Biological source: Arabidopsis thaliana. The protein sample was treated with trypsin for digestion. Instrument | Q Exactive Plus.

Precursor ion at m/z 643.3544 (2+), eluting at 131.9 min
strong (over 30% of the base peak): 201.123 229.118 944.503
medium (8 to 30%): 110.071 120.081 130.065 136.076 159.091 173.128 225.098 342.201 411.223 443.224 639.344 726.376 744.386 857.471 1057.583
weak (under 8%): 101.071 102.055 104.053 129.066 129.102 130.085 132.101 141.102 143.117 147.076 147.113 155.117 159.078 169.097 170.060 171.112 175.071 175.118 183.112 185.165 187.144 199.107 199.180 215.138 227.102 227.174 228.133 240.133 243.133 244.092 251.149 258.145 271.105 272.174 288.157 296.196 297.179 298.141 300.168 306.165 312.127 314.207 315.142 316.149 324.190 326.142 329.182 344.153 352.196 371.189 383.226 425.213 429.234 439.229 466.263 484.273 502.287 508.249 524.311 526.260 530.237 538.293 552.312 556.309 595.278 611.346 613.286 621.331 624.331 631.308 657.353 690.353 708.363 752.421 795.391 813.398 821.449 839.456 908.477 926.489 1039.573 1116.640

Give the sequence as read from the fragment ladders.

Precursor at m/z 643.3544 and 2+, hence neutral mass 1284.694 Da.

With water plus a proton (19.018) as the starting point, the y ladder from the C-terminus reads:
y1 132.101: +113.083 = L/I
y3 306.165: +174.064 = a gap consistent with A + C, or S + S
y4 443.224: +137.059 = H
y5 556.309: +113.085 = L/I
y6 657.353: +101.044 = T
y7 744.386: +87.033 = S
y8 857.471: +113.085 = L/I
y9 944.503: +87.032 = S
y10 1057.583: +113.080 = L/I
Taking the last y ion from MH+ leaves 228.12 = a gap consistent with D + L/I, or E + V

b series, read from the N-terminus, beginning at a proton (1.007):
b2 229.118: +228.111 = a gap consistent with D + L/I, or E + V, or M + P
b3 342.201: +113.083 = L/I
b4 429.234: +87.033 = S

Combined: {228.111}LSLSTLH{174.064}L. These steps give only the mass of each gap. L = Leu or Ile.

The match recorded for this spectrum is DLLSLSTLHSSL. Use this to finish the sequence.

DL weighs 228.111, for the gap of 228.111.
SS weighs 174.064, for the gap of 174.064.
Total: 1284.693 Da calculated, 1284.694 Da from the precursor.

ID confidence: 0.99
Fragment assignments: 110.07 (immonium H), 132.10 (y1), 147.08 (int. SS-CO), 175.07 (int. SS), 187.14 (int. TL-CO), 199.18 (int. LL-CO), 201.12 (a2), 215.14 (int. TL), 225.10 (int. HS), 227.17 (int. LL), 229.12 (b2), 251.15 (int. LH), 288.16 (y3-H2O), 306.17 (y3), 312.13 (int. HSS), 314.21 (a3), 324.19 (b3-H2O), 329.18 (y6 2+), 342.20 (b3), 352.20 (int. TLH), 411.22 (b4-H2O), 425.21 (y4-H2O), 429.23 (b4), 439.23 (int. STLH), 443.22 (y4), 524.31 (b5-H2O), 538.29 (y5-H2O), 556.31 (y5), 639.34 (y6-H2O), 657.35 (y6), 726.38 (y7-H2O), 744.39 (y7), 839.46 (y8-H2O), 857.47 (y8), 926.49 (y9-H2O), 944.50 (y9), 1039.57 (y10-H2O), 1057.58 (y10)